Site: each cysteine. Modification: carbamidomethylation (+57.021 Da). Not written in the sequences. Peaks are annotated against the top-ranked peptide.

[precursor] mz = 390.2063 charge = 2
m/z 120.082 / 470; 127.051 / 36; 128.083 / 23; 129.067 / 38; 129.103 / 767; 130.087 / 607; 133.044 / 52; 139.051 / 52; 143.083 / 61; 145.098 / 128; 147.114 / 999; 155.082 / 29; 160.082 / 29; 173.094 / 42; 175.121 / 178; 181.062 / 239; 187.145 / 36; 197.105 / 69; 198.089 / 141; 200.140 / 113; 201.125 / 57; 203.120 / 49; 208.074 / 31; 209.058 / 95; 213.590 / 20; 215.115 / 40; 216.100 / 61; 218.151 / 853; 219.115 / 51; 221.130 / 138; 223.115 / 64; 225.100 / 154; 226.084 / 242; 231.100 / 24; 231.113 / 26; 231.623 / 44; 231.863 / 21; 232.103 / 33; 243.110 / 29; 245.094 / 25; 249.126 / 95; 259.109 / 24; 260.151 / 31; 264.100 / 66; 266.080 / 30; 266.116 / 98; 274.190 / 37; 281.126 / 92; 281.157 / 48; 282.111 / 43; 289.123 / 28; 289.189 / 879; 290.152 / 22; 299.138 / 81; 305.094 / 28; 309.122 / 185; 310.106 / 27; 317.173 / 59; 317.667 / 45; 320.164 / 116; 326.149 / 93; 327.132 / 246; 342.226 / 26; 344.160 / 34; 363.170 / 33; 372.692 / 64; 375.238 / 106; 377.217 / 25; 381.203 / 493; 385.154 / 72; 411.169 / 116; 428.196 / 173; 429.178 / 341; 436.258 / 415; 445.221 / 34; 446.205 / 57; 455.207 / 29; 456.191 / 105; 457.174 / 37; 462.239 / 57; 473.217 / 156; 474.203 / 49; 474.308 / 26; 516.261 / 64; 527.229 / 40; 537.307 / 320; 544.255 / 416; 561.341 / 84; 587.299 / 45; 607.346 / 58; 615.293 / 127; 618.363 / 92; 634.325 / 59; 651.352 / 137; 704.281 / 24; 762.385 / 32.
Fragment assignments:
m/z 120.082: immonium F
m/z 129.103: y1-18
m/z 130.087: y1-17
m/z 143.083: int(AA)
m/z 147.114: y1
m/z 198.089: int(NT-18)
m/z 200.140: y2-18
m/z 201.125: y2-17
m/z 215.115: a2
m/z 216.100: int(NT)
m/z 218.151: y2
m/z 219.115: int(FA)
m/z 221.130: int(TF-28)
m/z 225.100: b2-18
m/z 226.084: b2-17
m/z 231.113: int(TF-18)
m/z 243.110: b2
m/z 249.126: int(TF)
m/z 260.151: y5-18^2
m/z 289.189: y3
m/z 290.152: int(FAA)
m/z 317.173: y6-18^2
m/z 317.667: y6-17^2
m/z 320.164: int(TFA)
m/z 326.149: b3-18
m/z 327.132: b3-17
m/z 344.160: b3
m/z 363.170: int(NTF)
m/z 381.203: prec-18^2
m/z 436.258: y4
m/z 473.217: b4-18
m/z 474.203: b4-17
m/z 537.307: y5
m/z 544.255: b5-18
m/z 615.293: b6-18
m/z 634.325: y6-17
m/z 651.352: y6
What it could be:
- QNTFAAK | 0.99
PTMs: none
Theoretical neutral mass: 778.3974 Da
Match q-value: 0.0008
Neutral mass: 778.398 Da

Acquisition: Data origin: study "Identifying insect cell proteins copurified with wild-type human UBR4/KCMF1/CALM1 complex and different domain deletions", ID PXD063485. The sample was obtained from Trichoplusia ni. Sample details: strain: High Five cells; material: purified recombinant human UBR4/KCMF1/CALM1 complex with copurified insect proteins; extract: HisTrap affinity and size-exclusion purification. enzyme=trypsin. Instrument and fragmentation method: Orbitrap Exploris 480, HCD.